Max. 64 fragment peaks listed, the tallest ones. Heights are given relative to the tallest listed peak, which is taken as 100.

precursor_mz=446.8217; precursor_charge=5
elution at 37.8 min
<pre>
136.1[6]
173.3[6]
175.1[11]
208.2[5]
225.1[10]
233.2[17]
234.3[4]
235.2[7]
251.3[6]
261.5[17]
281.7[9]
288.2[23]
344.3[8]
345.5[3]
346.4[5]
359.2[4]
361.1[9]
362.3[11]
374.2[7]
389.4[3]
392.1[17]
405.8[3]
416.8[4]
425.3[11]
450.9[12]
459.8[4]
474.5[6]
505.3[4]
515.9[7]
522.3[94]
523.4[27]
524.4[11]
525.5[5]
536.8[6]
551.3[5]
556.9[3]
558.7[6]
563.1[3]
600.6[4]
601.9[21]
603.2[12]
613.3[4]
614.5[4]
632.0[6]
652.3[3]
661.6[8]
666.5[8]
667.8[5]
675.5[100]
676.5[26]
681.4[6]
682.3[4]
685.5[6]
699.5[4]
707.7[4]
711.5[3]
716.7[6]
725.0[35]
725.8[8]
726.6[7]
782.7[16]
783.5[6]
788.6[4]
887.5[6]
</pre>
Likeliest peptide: SHHAEEERPEFVPYPHLR (prob. 99%)
Molecular formula: C100H144N30O29 | Precursor mass error: +0.3 ppm | Explained intensity: 54% | Backbone bonds with an ion: 11 of 17 | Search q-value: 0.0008 | Source protein: Cytochrome c oxidase subunit (COX6A1, A0A4X1T7E7) | Location: 63-80 | Taxon: Sus scrofa | Measured neutral mass: 2229.072 Da
Explained peaks: 675.5 [b11++], 522.3 [y4], 725.0 [b12++], 523.4 [y4 13C], 288.2 [y2], 601.9 [b10++], 450.9 [b11+++], 175.1 [y1], 362.3 [b3], 425.3 [y3], 225.1 [b2], 281.7 [b5++], 666.5 [b11-H2O++], 685.5 [y5], 136.1 [Imm-Y], 505.3 [y4-NH3]

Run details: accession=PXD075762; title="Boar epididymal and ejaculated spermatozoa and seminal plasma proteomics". The sample was sourced from Sus scrofa domesticus. Sample conditions: strain: Pietrain; material: ejaculated spermatozoa; health: mature fertile; fraction: gel band 18; extract: SDS extraction, SDS-PAGE in-gel tryptic digest. Protease used: trypsin. Fragment spectra were generated by CID and measured on LTQ Orbitrap Velos. Expect fragment mass errors of up to 0.5 m/z.